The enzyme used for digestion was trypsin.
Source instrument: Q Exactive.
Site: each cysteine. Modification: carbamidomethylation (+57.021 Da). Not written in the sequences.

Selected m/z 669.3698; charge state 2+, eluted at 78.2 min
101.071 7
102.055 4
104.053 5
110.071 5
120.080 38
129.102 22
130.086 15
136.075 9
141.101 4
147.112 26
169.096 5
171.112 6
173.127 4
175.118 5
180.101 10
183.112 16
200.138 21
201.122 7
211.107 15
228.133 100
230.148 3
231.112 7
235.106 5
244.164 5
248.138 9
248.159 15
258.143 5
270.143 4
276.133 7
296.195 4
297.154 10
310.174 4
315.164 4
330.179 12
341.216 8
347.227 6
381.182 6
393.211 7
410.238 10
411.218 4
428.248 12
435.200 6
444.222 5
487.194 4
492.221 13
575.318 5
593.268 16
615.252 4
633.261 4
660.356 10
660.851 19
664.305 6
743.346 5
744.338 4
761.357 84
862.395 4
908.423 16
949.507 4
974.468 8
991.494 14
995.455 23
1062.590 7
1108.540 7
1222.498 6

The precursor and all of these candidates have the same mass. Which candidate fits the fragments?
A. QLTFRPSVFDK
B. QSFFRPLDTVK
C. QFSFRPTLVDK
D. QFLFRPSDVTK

D
Matching b and y ions: 1 for A, 3 for B, 3 for C and 7 for D.

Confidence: fairly confident
Fragment matches:
a1	101.071
immonium F	120.080
y1-H2O	129.102
y1-NH3	130.086
y1	147.112
y2-H2O	230.148
a2	248.138
y2	248.159
b2	276.133
y3	347.227
y7-NH3^2	393.211
prec-H2O^2	660.356
prec-NH3^2	660.851
y8	949.507
b8-NH3	974.468
b8	991.494
y9	1062.590